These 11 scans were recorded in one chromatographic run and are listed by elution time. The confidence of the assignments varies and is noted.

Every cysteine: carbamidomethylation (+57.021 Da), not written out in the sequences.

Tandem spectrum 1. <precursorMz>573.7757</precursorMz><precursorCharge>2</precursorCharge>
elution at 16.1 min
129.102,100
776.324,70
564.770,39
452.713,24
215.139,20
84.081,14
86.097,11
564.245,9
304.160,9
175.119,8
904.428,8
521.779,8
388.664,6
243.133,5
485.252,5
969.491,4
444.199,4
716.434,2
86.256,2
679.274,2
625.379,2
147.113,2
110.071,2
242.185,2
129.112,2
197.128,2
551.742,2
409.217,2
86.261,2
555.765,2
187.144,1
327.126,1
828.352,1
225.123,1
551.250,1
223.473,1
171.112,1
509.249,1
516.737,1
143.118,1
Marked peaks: 175.119 = y1, 304.160 = y2, 564.245 = y4, 679.274 = y5, 776.324 = y6, 388.664 = y6²⁺, 904.428 = y7, 452.713 = y7²⁺, 509.249 = y8²⁺, 243.133 = b2, 444.199 = y7-NH3²⁺, 225.123 = b2-H2O, 215.139 = a2, 564.770 = prec-H2O²⁺, 242.185 = int. IK, 84.081 = immonium K-NH3, 86.097 = immonium L/I, 129.112 = immonium R
Interpretation: EIKPDMEER
Probability correct: 0.98
Monoisotopic mass: 1145.5387 Da; Precursor mass error: -1.6 ppm; Source protein: non-specific serine/threonine protein kinase (PSYICH_LOCUS4557, A0A9P0CR31); Species: Psylliodes chrysocephalus

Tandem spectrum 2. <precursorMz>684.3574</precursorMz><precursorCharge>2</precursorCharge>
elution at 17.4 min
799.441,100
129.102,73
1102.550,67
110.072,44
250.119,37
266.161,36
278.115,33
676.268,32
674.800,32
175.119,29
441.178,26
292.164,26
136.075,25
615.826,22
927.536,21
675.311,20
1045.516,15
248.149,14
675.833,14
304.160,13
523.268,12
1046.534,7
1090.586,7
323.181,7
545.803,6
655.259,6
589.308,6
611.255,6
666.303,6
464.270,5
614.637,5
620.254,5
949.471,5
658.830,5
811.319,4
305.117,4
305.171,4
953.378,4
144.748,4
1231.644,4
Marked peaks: nothing assigned
Interpretation: no peptide assigned

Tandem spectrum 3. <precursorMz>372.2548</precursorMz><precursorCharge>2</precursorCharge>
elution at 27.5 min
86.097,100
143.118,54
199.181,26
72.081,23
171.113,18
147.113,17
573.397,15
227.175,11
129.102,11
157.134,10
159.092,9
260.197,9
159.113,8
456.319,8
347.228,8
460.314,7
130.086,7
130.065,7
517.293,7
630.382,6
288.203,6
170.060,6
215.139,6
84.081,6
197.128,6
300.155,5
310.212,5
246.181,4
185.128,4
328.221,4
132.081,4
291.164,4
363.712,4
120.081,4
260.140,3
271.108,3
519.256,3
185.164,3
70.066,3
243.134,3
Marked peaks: 147.113 = y1, 246.181 = y2, 347.228 = y3, 460.314 = y4, 573.397 = y5, 171.113 = b2, 129.102 = y1-H2O, 130.086 = y1-NH3, 143.118 = a2, 197.128 = int. IT-H2O, 199.181 = int. LI-CO, 215.139 = int. IT, 227.175 = int. LI, 310.212 = int. IIT-H2O, 328.221 = int. IIT, 72.081 = immonium V, 84.081 = immonium K-NH3, 86.097 = immonium L/I
Interpretation: GLIITVK
Probability correct: 0.60
Close rivals: GLLSLLK (0.25)

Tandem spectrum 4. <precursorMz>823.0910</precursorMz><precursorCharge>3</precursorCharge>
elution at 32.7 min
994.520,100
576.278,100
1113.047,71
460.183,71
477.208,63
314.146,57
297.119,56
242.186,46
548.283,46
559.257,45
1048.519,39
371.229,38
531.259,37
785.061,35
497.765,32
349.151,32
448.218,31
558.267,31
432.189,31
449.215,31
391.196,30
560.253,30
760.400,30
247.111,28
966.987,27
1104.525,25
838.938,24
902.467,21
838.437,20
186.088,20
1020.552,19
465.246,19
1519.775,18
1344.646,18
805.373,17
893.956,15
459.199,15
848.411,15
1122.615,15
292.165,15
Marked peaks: nothing assigned
Interpretation: unassigned

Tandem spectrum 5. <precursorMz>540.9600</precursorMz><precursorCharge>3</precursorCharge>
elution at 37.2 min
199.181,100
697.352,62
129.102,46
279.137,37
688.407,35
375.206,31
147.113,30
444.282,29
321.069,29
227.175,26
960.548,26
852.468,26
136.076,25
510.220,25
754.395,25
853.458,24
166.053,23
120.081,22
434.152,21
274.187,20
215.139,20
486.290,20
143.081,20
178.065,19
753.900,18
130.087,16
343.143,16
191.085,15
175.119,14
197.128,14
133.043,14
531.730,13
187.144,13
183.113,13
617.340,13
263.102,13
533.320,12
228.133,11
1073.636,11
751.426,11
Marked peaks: nothing assigned
Interpretation: no reliable match

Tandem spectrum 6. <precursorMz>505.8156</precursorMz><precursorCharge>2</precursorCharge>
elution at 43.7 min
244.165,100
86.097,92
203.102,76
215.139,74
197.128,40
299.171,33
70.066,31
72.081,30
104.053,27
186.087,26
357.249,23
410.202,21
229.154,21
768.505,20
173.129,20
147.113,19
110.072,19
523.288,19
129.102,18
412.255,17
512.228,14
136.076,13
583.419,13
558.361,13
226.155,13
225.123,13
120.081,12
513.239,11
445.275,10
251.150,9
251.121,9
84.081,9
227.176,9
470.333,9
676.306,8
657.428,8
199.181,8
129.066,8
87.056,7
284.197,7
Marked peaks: 147.113 = y1, 244.165 = y2, 357.249 = y3, 470.333 = y4, 583.419 = y5, 768.505 = y7, 129.102 = y1-H2O, 226.155 = y2-H2O, 225.123 = b2-H2O, 410.202 = b4-H2O, 523.288 = b5-H2O, 215.139 = a2, 186.087 = int. GQ, 199.181 = int. LI-CO, 227.176 = int. LI, 299.171 = int. IGQ, 412.255 = int. IGQL, 70.066 = immonium P, 84.081 = immonium K-NH3, 86.097 = immonium L/I
Interpretation: EIGQLIIPK
Probability correct: 0.98
Monoisotopic mass: 1009.6172 Da; Precursor mass error: -0.5 ppm; Source protein: MYND-type domain-containing protein (PSYICH_LOCUS9843, A0A9P0CW22); Species: Psylliodes chrysocephalus
Further peaks fit a co-eluting peptide: HTLCMNVVLGIQK/3 at m/z 504.94, with 445.275 = y4, 512.228 = b4, 558.361 = y5, 657.428 = y6

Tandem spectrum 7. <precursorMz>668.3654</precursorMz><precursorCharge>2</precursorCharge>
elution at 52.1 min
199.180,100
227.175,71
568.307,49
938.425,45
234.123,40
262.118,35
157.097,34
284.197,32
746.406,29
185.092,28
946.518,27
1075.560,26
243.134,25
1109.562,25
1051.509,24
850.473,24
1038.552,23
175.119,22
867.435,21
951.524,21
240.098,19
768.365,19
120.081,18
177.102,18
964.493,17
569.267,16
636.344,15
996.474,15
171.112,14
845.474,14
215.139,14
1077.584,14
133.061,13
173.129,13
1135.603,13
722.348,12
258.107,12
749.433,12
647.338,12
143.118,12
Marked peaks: 175.119 = y1, 636.344 = y5, 749.433 = y6, 850.473 = y7, 951.524 = y8, 1038.552 = y9, 1135.603 = y10, 568.307 = y10²⁺, 173.129 = a2, 120.081 = immonium F
Interpretation: LSPSTTLNSFLR
Probability correct: 0.99
Monoisotopic mass: 1334.7194 Da; Precursor mass error: -2.4 ppm; Source protein: Indole-3-acetaldehyde oxidase (PSYICH_LOCUS9388, A0A9P0D117); Species: Psylliodes chrysocephalus

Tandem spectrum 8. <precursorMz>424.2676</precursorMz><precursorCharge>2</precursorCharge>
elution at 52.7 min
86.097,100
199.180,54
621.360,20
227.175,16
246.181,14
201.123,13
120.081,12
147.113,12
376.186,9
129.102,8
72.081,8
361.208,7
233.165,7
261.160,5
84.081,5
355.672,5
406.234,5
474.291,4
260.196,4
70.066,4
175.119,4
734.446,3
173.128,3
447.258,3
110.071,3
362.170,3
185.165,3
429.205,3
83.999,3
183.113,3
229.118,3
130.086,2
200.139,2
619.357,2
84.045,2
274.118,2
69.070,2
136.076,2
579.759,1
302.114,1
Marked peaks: 147.113 = y1, 246.181 = y2, 361.208 = y3, 474.291 = y4, 621.360 = y5, 734.446 = y6, 227.175 = b2, 129.102 = y1-H2O, 130.086 = y1-NH3, 199.180 = a2, 201.123 = int. ID-CO, 229.118 = int. ID, 233.165 = int. LF-CO, 261.160 = int. LF, 376.186 = int. FID, 72.081 = immonium V, 84.081 = immonium K-NH3, 86.097 = immonium L/I, 120.081 = immonium F
Interpretation: LLFIDVK
Probability correct: 0.98
Monoisotopic mass: 846.5215 Da; Precursor mass error: -1.0 ppm; Source protein: Mitochondrial proton/calcium exchanger protein (PSYICH_LOCUS748, A0A9P0CIM1); Species: Psylliodes chrysocephalus

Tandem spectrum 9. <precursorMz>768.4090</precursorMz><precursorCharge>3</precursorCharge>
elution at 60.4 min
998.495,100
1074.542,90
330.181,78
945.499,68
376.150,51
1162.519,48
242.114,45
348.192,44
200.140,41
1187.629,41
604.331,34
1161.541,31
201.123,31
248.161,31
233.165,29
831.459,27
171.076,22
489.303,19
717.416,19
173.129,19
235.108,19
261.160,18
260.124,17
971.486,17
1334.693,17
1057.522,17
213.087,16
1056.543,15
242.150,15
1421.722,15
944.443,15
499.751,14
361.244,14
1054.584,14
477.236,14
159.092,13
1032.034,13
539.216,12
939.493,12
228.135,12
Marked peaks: 971.486 = y8, 242.150 = b2, 477.236 = y8-H2O²⁺, 1056.543 = b19-NH3²⁺
Interpretation: IQEATALINQLHPELLDNDR
Probability correct: 0.40
Close rivals: SLDDTTDAQQVVINVIYPRR (0.10); something else (0.50)

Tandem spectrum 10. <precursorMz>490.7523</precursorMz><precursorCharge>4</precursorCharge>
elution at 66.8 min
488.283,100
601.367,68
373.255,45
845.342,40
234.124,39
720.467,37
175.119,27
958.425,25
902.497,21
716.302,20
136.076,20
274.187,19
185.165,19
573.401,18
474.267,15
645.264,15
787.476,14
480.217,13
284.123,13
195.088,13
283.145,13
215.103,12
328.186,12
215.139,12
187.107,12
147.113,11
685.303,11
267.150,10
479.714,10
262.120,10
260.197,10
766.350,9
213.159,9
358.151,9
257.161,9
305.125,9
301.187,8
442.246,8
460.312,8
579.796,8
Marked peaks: nothing assigned
Interpretation: no reliable match

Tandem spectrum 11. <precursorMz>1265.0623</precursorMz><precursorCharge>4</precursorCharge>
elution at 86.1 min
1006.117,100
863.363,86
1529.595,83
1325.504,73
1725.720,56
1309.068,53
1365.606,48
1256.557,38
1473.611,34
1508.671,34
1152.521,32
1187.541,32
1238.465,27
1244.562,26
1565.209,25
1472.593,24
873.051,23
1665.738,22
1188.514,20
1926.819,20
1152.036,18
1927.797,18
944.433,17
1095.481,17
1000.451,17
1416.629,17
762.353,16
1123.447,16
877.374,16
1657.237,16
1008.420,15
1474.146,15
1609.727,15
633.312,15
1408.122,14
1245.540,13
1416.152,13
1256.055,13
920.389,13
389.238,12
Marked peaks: nothing assigned
Interpretation: no peptide assigned

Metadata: The biological source of the sample is Psylliodes chrysocephalus. Sample details: material: whole body, adult females (pool of 4). For digestion, trypsin was used. Spectra were recorded on Q Exactive using HCD fragmentation.